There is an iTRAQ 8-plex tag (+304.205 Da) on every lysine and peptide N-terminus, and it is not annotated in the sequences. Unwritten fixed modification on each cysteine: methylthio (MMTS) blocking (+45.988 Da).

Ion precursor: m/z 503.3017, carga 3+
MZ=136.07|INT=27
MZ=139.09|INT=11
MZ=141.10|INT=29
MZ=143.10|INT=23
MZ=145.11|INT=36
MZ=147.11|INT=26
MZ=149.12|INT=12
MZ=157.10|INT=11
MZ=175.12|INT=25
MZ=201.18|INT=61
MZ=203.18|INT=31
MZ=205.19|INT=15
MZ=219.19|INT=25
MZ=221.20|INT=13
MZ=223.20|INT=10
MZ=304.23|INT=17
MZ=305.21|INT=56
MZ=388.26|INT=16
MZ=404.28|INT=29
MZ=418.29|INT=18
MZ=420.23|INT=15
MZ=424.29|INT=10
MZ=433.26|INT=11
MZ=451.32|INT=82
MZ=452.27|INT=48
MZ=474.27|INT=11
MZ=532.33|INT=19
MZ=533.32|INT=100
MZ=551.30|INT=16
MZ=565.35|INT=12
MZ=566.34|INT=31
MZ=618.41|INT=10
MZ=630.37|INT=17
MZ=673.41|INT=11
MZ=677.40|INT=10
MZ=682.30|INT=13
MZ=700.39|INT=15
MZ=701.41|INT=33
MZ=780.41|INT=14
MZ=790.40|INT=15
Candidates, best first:
  LDPALQDK (0.99)
PTMs: only the fixed ones
Share of listed intensity explained: 35%
Cleavages seen: 6 of 7
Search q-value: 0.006
Protein match: Golgi apparatus protein 1 (GLG1, Q92896)
Position in protein: 631-638
Residues the ladder does not order: L5-Q6
Peak labels: 451.32 (y1), 566.34 (y2), 418.29 (b1), 533.32 (b2), 630.37 (b3), 701.41 (b4), 673.41 (a4), 305.21 (cleaved tag)

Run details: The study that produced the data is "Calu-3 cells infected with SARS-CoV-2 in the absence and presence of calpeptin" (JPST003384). Organism of origin: Homo sapiens. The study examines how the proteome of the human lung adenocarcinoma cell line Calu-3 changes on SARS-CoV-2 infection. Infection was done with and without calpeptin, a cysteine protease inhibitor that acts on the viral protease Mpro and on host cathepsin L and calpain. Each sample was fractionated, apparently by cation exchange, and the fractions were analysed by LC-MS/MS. Sample conditions: strain: Calu-3; material: cells. Proteolysis: trypsin. Acquired on TripleTOF 5600.